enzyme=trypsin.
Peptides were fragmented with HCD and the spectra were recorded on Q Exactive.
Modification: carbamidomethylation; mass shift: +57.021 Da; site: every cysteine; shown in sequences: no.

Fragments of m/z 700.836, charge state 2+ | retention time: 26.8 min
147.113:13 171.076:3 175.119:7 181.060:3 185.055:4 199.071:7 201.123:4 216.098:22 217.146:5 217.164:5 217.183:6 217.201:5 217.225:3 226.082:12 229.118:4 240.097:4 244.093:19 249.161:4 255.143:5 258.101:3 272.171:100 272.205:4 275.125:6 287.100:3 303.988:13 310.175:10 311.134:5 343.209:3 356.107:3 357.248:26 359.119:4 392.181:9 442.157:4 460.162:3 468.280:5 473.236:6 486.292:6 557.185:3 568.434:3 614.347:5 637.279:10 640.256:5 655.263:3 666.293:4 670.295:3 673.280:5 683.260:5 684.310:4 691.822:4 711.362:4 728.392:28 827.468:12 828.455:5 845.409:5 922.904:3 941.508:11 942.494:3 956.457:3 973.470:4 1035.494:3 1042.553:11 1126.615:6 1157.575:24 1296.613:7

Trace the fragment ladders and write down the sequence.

In neutral form, the 2+ precursor at m/z 700.836 has a mass of 1399.657 Da.

y ions, from the C-terminus, starting at water plus a proton (19.018):
y1 147.113: +128.095 = K
y3 357.248: +210.135 = a gap that fits L/I + P (order open)
y4 486.292: +129.044 = E
y5 614.347: +128.055 = Q
y6 728.392: +114.045 = N
y7 827.468: +99.076 = V
y8 941.508: +114.040 = N
y9 1042.553: +101.045 = T
y10 1157.575: +115.022 = D
Interval from the last y ion to the full peptide (MH+): 243.09 = a gap that fits D + Q, or E + N, or G + W (order open)

b series, N-terminal residue first, counted from a proton (1.007):
b2 244.093: +243.086 = a gap that fits D + Q, or E + N, or G + W (order open)
b3 359.119: +115.026 = D
b4 460.162: +101.043 = T
b6 673.280: +213.118 = a gap that fits G + R, or N + V (order open)

Together the steps give <243.086>DTNVNQE<210.135>K, with each open stretch written as its mass.

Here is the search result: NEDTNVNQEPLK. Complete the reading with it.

The gap of 243.086 is NE, calculated 243.086.
The gap of 210.135 is PL, calculated 210.137.
Calculated mass 1399.658 Da; observed 1399.657 Da.

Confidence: 0.99
Fragment annotation: y(6) (728.39), y(3) (357.25), y(10) (1157.58), a(2) (216.10), b(2) (244.09), y(1) (147.11), y(7) (827.47), b(2)-18 (226.08), y(9) (1042.55), y(8) (941.51), y(4) (486.29), y(4)-18 (468.28), y(5) (614.35), b(6) (673.28), b(3) (359.12), b(4)-18 (442.16), parent-18^2+ (691.82), y(6)-17 (711.36), b(5)-17 (557.19), b(4) (460.16), b(6)-18 (655.26)